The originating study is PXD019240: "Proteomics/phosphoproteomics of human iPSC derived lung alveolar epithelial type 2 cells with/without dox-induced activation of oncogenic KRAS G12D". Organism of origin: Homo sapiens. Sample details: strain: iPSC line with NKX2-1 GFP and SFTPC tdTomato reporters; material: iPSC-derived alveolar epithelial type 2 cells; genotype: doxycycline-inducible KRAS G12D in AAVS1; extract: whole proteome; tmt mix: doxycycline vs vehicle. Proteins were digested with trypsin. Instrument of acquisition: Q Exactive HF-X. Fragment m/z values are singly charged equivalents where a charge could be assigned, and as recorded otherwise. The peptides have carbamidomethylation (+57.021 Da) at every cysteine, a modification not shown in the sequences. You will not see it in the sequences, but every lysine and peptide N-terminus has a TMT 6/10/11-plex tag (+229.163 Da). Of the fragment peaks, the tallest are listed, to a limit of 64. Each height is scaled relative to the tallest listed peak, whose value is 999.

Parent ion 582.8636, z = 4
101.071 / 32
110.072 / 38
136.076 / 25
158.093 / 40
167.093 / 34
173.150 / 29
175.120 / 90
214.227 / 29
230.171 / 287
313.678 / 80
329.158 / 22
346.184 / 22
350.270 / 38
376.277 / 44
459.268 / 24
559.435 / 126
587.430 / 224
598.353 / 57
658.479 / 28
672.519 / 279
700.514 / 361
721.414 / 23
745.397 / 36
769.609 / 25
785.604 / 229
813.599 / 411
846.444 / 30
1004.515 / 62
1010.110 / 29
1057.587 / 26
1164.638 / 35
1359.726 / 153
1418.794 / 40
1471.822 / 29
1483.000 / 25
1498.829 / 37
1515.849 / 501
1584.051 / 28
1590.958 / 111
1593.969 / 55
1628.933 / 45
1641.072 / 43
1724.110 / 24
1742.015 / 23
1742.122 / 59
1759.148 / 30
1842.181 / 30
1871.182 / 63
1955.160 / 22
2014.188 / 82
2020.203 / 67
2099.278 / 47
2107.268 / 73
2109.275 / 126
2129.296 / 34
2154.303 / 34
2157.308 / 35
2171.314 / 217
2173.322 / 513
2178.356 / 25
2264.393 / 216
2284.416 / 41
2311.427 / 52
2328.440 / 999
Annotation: imm(Q) at 101.071, y1-NH3 at 158.093, y1 at 175.120, cleaved tag at 230.171, y3-NH3 at 329.158, y3 at 346.184, y4 at 459.268, a1 at 559.435, b1 at 587.430, a2 at 672.519, b2 at 700.514, y7 at 745.397, a3 at 785.604, b3 at 813.599, y8 at 846.444, y10 at 1004.515, y12 at 1418.794, b8 at 1483.000, y13-NH3 at 1498.829, y13 at 1515.849, b9 at 1584.051, y14 at 1628.933, b10 at 1641.072, b11-H2O at 1724.110, y15 at 1742.015, b11 at 1742.122, p at 2328.440
Suggested sequence: KLLPGKGTTGTQLNGR
Match probability: 99%
Modifications: only the fixed ones
Theoretical neutral mass: 2327.4257 Da
Protein match: Protein LSM14 homolog B (LSM14B, Q9BX40)
Taxon: Homo sapiens
Residues the ladder does not order: G5-K6, G7-T8, N14-G15